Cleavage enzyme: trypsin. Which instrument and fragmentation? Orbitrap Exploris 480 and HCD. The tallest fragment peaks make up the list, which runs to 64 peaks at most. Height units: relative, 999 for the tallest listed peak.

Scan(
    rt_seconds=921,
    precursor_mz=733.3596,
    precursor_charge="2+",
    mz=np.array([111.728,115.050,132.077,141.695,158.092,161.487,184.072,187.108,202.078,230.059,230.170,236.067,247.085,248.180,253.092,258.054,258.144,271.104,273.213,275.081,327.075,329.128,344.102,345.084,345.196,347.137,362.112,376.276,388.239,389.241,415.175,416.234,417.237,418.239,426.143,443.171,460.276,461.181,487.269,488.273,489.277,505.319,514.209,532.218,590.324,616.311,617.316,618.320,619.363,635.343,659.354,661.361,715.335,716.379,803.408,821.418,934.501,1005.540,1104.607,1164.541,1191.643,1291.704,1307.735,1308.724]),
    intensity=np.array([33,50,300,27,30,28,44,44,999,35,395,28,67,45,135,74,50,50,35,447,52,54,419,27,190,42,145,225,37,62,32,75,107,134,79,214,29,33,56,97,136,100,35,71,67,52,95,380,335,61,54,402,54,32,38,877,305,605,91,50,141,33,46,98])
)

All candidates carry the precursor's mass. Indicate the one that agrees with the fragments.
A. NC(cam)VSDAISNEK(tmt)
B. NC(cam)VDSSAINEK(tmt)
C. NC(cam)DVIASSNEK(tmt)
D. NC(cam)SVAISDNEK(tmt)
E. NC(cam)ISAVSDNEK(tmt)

Option D.

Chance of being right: 99%
What each peak is: SV internal 187.108, intact tag 230.170, a2 247.085, b2-NH3 258.054, SVA internal 258.144, b2 275.081, C(cam)SV-H2O internal 329.128, b3-H2O 344.102, b3-NH3 345.084, C(cam)SV internal 347.137, b3 362.112, y1 376.276, b4-H2O 443.171, b4 461.181, y2 505.319, b5-H2O 514.209, b5 532.218, y3 619.363, y4-H2O 716.379, y5-H2O 803.408, y5 821.418, y6 934.501, y7 1005.540, y8 1104.607, y9 1191.643